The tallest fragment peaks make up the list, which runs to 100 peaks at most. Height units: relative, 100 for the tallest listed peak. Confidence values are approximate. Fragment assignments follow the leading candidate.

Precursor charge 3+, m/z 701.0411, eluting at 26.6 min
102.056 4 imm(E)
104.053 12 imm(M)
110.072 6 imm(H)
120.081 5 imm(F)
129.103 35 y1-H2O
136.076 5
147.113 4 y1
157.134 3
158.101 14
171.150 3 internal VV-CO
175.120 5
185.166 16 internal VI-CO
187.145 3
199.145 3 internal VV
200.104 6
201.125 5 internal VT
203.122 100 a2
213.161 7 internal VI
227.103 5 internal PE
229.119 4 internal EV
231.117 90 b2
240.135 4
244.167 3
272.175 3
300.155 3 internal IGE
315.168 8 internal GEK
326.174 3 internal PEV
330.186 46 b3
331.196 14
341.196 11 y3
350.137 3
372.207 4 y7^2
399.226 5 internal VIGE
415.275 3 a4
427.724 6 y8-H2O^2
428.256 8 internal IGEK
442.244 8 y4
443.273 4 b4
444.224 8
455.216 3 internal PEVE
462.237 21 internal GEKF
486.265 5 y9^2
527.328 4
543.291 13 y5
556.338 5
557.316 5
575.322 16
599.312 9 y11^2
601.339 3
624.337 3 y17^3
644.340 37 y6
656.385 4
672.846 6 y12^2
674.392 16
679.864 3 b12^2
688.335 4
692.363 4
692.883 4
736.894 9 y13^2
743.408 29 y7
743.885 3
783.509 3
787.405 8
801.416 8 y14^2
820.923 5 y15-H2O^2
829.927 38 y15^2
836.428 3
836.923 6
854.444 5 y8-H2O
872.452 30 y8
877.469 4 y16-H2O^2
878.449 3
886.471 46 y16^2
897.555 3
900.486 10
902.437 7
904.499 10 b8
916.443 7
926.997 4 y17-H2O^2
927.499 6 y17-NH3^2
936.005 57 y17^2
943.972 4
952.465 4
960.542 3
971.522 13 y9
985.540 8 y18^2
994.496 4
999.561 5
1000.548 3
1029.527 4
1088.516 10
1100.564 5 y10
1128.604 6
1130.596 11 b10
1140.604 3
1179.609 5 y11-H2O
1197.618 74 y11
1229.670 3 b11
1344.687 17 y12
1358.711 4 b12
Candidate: MVVIGEKFPEVEVTTTHGK - firm
Modifications: none
Calculated mass: 2100.0925 Da
Precursor mass error: +4.3 ppm
Explained intensity: 79%
Source protein: Peroxiredoxin (MMP1174, Q6LY19)
Position in protein: 1-19
Organism: Methanococcus maripaludis

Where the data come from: The study's record names Nitratidesulfovibrio vulgaris str. Hildenborough and Methanococcus maripaludis S2. The proteins were cleaved with trypsin. Precursors were fragmented using HCD; instrument: Orbitrap Exploris 480.